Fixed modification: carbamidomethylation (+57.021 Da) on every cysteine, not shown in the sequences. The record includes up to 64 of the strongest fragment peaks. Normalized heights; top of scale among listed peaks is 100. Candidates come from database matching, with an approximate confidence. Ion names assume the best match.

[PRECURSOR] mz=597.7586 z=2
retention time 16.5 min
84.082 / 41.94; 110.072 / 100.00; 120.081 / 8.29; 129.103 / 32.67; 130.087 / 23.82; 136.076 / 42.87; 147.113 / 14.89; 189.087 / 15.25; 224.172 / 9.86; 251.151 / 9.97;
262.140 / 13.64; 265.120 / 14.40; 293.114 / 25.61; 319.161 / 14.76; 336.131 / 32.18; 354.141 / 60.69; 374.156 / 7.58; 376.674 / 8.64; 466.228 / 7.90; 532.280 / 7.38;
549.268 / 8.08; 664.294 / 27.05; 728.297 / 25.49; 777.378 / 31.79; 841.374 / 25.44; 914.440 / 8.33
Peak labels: 147.113 y1, 262.140 y2, 319.161 y3, 466.228 y4, 728.297 y6, 841.374 y7, 354.141 b3, 129.103 y1-18, 130.087 y1-17, 549.268 y5-64, 664.294 y6-64, 777.378 y7-64, 914.440 y8-64, 336.131 b3-18, 189.087 a2, 251.151 internal-HL, 84.082 imm K-17, 110.072 imm H, 120.081 imm F
Suggested sequence: SEHLDM[Oxidation]FGDK
Certainty: very high
Alternatives: n/a
Mods: oxidation on M6
Calculated mass: 1193.5023 Da
Precursor mass error: +0.3 ppm
Share of listed intensity explained: 81%
Bonds covered: 6 of 9
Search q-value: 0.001

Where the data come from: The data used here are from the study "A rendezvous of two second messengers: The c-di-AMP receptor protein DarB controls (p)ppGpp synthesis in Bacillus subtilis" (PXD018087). The sample analysed here came from Bacillus subtilis subsp. subtilis str. 168. Sample details: strain: 168; material: affinity pull-down eluate; extract: SDS-PAGE gel band, in-gel trypsin digest. Peptides were generated by digestion with trypsin. Fragmentation was carried out by HCD.